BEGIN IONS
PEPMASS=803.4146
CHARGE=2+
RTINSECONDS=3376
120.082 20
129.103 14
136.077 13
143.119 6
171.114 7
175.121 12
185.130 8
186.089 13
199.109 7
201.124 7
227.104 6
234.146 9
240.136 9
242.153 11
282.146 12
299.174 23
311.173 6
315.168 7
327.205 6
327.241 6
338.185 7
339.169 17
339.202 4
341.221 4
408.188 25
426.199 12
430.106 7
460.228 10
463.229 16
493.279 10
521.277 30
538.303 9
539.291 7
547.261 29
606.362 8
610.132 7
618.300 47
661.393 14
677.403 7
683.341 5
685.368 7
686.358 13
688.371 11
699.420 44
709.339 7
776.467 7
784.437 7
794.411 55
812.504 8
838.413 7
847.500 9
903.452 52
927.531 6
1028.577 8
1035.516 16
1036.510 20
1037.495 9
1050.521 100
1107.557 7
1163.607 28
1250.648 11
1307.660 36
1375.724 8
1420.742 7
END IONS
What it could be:
* QGLGSIFVWASGNGGR (prob. 99%)
Modifications: none | Error: +5.4 ppm | Protein match: Proprotein convertase subtilisin/kexin type 6 (PCSK6, P29122) | Location: 335-350 | Taxon: Homo sapiens | Neutral mass: 1604.815 Da
What each peak is: 175.121 y1, 460.228 y5, 547.261 y6, 618.300 y7, 903.452 y9, 1050.521 y10, 1163.607 y11, 1250.648 y12, 1307.660 y13, 1420.742 y14, 186.089 b2, 299.174 b3, 282.146 b3-17, 338.185 b4-18, 339.169 b4-17, 426.199 b5-17, 538.303 b6-18, 539.291 b6-17, 685.368 b7-18, 686.358 b7-17, 784.437 b8-18, 794.411 prec-18(2+), 143.119 int GL-28, 171.114 int GL, 201.124 int SI, 315.168 int GLGS, 120.082 imm F

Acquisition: Taxonomy: Homo sapiens. enzyme=trypsin. The technique used to fragment the peptides was HCD.